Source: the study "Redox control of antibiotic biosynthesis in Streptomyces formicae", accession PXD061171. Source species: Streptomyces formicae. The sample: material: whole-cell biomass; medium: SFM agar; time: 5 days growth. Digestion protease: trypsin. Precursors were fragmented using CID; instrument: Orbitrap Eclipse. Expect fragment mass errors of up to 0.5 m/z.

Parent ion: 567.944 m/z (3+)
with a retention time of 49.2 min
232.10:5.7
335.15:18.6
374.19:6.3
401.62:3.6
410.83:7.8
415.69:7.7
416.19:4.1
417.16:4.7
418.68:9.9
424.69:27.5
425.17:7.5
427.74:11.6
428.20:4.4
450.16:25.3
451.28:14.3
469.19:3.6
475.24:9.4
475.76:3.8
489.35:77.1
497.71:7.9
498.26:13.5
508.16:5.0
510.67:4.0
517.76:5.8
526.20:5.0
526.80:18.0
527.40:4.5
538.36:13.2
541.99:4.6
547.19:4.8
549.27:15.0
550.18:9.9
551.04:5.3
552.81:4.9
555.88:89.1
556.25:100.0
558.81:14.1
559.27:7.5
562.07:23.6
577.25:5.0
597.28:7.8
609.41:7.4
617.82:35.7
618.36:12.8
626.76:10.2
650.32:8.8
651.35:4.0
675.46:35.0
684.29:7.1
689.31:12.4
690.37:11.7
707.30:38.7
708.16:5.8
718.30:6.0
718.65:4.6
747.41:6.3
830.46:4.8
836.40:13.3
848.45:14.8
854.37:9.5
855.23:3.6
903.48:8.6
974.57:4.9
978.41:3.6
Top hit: [TMTpro]-AADQGTFGTVDC[Carbamidomethyl]R (99%)
Modified residues: a TMTpro tag on the N-terminus and carbamidomethylation on C12
Elemental formula: C64[13C]7H113N19[15N]2O25S
Monoisotopic mass: 1700.8113 Da
Intensity explained: 48%
Cleavages seen: 7 of 12
Source protein: Deacetylase (Secreted protein) (KY5_6402c, A0A291QHY7)
Position in protein: 64-76
Species: Streptomyces formicae
Measured neutral mass: 1700.810 Da
Order not shown by the fragments: A1-G5, C12-R13
Identified fragments: {"489.35": "b7-H2O++", "707.30": "y6", "617.82": "b10-H2O++", "675.46": "b11-H2O++", "424.69": "b6++", "450.16": "y3", "335.15": "y2", "526.80": "b8++", "549.27": "y4", "848.45": "b6", "836.40": "y7-H2O", "689.31": "y6-H2O", "427.74": "y7++", "626.76": "b10++", "418.68": "y7-H2O++", "854.37": "y7", "650.32": "y5", "684.29": "b11++", "747.41": "b5", "517.76": "b8-H2O++", "708.16": "y6 isotope", "577.25": "b9++", "830.46": "b6-H2O", "651.35": "y5 isotope", "855.23": "y7 isotope"}